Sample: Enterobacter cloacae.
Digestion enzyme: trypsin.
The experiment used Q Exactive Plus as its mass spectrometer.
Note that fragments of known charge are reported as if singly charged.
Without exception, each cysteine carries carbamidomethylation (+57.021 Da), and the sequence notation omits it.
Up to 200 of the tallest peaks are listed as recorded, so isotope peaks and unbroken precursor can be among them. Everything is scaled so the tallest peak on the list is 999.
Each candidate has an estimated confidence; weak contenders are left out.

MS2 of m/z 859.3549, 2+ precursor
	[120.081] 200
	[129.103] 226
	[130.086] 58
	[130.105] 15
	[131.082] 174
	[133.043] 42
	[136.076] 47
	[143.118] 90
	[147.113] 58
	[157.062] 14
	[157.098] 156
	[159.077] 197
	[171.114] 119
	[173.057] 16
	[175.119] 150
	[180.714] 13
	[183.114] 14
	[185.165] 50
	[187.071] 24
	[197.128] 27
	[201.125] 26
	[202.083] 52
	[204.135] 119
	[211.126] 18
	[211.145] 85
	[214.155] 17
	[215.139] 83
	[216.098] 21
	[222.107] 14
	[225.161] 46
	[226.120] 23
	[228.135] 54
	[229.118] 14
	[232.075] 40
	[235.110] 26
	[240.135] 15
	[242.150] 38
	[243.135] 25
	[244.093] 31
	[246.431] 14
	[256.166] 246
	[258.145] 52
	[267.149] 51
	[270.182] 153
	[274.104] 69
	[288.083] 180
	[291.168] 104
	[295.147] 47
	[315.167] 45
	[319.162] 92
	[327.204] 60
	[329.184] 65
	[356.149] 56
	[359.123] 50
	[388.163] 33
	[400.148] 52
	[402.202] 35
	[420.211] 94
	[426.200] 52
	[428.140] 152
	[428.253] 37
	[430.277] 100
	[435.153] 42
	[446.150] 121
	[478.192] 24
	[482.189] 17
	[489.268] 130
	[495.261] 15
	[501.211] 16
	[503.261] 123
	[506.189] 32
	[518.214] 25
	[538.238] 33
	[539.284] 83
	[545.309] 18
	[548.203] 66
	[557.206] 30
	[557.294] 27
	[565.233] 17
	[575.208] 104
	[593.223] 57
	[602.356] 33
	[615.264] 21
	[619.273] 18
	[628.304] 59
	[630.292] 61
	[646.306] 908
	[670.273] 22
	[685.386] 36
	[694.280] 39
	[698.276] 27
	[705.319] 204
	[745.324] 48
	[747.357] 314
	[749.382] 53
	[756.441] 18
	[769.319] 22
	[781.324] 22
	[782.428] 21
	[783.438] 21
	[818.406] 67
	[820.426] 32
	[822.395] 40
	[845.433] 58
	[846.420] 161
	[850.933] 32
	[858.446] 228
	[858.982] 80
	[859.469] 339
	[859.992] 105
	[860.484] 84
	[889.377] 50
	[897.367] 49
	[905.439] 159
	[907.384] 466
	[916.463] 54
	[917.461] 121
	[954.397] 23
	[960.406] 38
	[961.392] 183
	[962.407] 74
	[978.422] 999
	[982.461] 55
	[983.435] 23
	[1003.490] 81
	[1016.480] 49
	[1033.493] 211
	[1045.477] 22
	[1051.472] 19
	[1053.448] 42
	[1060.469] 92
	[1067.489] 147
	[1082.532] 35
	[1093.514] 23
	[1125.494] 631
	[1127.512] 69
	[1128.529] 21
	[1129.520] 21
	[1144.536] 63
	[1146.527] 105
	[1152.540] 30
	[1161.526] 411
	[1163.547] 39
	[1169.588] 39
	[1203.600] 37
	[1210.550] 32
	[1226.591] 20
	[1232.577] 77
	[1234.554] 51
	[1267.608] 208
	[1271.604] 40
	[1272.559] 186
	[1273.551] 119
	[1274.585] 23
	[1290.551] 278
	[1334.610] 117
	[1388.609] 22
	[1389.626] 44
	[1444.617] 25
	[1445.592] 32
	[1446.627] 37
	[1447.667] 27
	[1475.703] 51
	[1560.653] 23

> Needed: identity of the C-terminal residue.
K (lysine).

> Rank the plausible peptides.
SADGDFFACTPEEGSK (confident, 99%)

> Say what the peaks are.
120.081 → Imm-F
129.103 → y1-H2O
130.086 → y1-NH3
130.105 → y1-H2O iso1
131.082 → a2
133.043 → Imm-C(cam)
147.113 → y1
159.077 → b2
173.057 → internal DG
187.071 → internal AD
232.075 → internal AC
244.093 → internal ADG
267.149 → internal FF-CO
274.104 → b3
288.083 → internal DGD
291.168 → y3
295.147 → internal FF
356.149 → internal PEE
359.123 → internal ADGD
402.202 → y4-H2O
420.211 → y4
428.140 → b5-H2O
435.153 → internal DGDF
446.150 → b5
575.208 → b6-H2O
593.223 → b6
646.306 → y6
747.357 → y7
889.377 → y8-H2O
907.384 → y8
960.406 → y9-H2O
961.392 → y9-NH3
978.422 → y9
1125.494 → y10
1272.559 → y11
1444.617 → y13

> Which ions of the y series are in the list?
y1, y3, y4, y6, y7, y8, y9, y10, y11 and y13.

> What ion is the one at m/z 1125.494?
You are looking at y10 at m/z 1125.494, which corresponds to the last 10 residues (FACTPEEGSK), charge 1+.

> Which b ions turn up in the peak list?
b2, b3, b5 and b6.

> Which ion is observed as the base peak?
m/z 978.422 is assigned as y9, that is, the last 9 residues (ACTPEEGSK), charge 1+.